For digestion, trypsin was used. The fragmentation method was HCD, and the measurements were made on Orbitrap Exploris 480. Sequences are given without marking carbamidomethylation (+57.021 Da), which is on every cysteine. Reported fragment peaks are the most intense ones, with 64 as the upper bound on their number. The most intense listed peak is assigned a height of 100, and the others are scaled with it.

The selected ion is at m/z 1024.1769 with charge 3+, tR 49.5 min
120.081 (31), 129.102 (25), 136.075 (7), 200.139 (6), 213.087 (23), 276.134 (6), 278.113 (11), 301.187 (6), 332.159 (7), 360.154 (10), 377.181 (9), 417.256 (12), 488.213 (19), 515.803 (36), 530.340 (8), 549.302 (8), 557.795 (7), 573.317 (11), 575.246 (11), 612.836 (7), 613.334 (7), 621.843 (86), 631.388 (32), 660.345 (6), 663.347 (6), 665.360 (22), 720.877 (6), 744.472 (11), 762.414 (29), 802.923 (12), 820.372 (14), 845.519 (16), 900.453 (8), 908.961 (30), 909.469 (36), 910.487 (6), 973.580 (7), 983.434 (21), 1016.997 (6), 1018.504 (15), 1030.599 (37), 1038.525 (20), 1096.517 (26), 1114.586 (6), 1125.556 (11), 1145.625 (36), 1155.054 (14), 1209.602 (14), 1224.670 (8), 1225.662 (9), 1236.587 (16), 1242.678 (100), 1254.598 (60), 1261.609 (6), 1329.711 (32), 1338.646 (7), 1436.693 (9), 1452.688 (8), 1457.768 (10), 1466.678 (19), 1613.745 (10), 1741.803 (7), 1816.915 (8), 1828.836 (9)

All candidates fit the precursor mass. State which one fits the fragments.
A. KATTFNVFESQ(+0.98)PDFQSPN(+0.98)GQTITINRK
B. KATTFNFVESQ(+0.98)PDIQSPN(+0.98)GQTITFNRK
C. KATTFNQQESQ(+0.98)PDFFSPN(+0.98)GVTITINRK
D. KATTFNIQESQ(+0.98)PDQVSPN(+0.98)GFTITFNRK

Option A: KATTFNVFESQ(+0.98)PDFQSPN(+0.98)GQTITINRK. Ion matches (b and y): 33 for A, 17 for B, 10 for C and 8 for D.

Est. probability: 0.99
Fragment matches:
imm F	120.081
y1-H2O+	129.102
b2+	200.139
int(PD)	213.087
int(FQ)	276.134
b3+	301.187
int(PDF)	360.154
y3+	417.256
int(PDFQ)	488.213
y9++	515.803
y4+	530.340
b5+	549.302
y10++	573.317
int(PDFQS)	575.246
y11-H2O++	612.836
y11-NH3++	613.334
y11++	621.843
y5+	631.388
b6+	663.347
y12++	665.360
y13-NH3++	720.877
y6+	744.472
b7+	762.414
y14++	802.923
y7+	845.519
y16-NH3++	900.453
y16++	908.961
y16++ iso1	909.469
y8+	973.580
y18++	1016.997
parent-NH3+++	1018.504
y9+	1030.599
b9+	1038.525
b10+	1125.556
y10+	1145.625
y20++	1155.054
y11-H2O+	1224.670
y11-NH3+	1225.662
b11-H2O+	1236.587
y11+	1242.678
b11+	1254.598
y22++	1261.609
y12+	1329.711
y13+	1457.768
b13+	1466.678
b14+	1613.745
b15+	1741.803
y16+	1816.915
b16+	1828.836